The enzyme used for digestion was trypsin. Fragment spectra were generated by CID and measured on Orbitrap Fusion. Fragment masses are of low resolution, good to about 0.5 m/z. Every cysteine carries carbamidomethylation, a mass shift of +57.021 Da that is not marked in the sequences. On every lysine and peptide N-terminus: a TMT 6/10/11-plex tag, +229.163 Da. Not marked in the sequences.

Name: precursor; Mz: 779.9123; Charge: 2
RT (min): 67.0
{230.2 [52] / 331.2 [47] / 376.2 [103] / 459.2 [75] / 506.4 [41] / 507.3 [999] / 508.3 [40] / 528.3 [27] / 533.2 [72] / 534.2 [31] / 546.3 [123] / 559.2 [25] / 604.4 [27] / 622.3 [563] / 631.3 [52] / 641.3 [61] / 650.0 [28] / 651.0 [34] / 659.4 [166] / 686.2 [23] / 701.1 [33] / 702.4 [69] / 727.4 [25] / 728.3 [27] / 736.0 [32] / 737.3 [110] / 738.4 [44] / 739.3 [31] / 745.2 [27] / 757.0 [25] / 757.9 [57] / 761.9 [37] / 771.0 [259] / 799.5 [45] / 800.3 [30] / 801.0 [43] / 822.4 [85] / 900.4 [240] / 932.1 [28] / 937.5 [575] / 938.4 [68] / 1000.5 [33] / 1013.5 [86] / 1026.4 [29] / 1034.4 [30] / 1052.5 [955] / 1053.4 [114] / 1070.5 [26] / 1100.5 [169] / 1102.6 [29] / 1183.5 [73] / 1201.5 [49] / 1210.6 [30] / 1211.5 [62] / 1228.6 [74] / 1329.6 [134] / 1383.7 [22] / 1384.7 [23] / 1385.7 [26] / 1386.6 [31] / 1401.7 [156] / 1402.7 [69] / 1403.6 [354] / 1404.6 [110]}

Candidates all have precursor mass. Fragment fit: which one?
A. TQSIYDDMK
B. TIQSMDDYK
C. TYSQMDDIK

A fits best. Matched b and y ions by option: 16 for A, 6 for B and 7 for C.

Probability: 0.99
Peak labels: 507.3: y2 | 1052.5: b7 | 937.5: b6 | 622.3: y3 | 771.0: precursor-H2O²⁺ | 900.4: y5 | 1100.5: y7 | 659.4: b4 | 546.3: b3 | 1053.4: b7 iso1 | 737.3: y4 | 376.2: y1 | 1013.5: y6 | 822.4: b5 | 459.2: b2 | 1228.6: y8 | 1183.5: b8 | 938.4: b6 iso1 | 1211.5: y8-NH3 | 641.3: b4-H2O | 331.2: b1 | 738.4: y4 iso1 | 508.3: y2 iso1 | 1210.6: y8-H2O | 1034.4: b7-H2O | 528.3: b3-H2O